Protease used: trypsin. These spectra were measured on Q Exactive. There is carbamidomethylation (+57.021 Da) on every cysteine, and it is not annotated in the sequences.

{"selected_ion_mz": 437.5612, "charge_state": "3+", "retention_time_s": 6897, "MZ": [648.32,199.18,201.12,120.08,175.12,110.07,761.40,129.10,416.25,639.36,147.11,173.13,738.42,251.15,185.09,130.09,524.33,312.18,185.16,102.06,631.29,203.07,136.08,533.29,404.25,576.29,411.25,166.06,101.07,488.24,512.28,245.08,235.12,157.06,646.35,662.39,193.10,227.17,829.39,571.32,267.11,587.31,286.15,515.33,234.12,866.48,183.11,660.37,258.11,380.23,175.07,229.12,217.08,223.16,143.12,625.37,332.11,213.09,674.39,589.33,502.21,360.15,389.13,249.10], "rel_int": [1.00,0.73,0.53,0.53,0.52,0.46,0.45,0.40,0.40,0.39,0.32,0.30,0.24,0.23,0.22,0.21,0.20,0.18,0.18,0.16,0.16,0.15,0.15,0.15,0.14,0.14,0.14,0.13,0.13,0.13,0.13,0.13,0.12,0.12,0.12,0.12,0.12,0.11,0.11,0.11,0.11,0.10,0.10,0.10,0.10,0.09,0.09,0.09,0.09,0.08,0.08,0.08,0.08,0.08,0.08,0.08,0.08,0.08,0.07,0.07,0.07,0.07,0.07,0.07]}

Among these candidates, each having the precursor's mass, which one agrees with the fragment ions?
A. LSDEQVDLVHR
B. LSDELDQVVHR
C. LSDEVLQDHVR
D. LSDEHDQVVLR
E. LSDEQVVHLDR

Answer: A

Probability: 0.99
Fragment annotation:
201.12: b2
175.12: y1
110.07: immonium H
639.36: y5
173.13: a2
738.42: y6
524.33: y4
312.18: y2
102.06: immonium E
411.25: y3
101.07: immonium Q
866.48: y7
183.11: b2-H2O
332.11: internal SDE